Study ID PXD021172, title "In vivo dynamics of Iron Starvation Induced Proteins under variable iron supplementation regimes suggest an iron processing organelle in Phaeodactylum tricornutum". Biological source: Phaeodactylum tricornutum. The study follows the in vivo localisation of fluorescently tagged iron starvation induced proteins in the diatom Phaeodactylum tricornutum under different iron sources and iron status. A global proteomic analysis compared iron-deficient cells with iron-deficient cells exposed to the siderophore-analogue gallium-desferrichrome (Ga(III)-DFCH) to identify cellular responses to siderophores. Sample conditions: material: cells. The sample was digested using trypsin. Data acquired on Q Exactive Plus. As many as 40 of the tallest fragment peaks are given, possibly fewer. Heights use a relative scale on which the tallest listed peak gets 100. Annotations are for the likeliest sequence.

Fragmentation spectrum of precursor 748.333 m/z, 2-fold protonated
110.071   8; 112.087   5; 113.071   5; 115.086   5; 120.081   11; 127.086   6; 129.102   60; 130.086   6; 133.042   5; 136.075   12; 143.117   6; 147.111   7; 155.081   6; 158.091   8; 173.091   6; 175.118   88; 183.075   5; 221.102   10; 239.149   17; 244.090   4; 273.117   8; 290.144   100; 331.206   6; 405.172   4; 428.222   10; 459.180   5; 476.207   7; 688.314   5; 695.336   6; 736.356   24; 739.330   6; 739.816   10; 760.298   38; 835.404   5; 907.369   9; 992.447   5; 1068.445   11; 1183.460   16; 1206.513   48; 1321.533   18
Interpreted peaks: 112.087 [immonium R-NH3], 120.081 [immonium F], 129.102 [a1], 133.042 [immonium C(cam)], 158.091 [y1-NH3], 175.118 [y1], 273.117 [y2-NH3], 290.144 [y2], 405.172 [y3], 428.222 [b3], 459.180 [y4-NH3], 476.207 [y4], 736.356 [y6], 739.330 [prec-H2O++], 739.816 [prec-NH3++], 760.298 [b6], 907.369 [b7], 1068.445 [y9], 1183.460 [y10], 1206.513 [b10], 1321.533 [b11]
Leading candidate: (+57.02)-VRDGC(+57.02)DFIADDR
Probability: 0.55
Other contenders: VRD(+57.02)GC(+57.02)DFIADDR (prob. 0.10)
Same sequence; the site is what is uncertain.
Precursor neutral mass: 1494.651 Da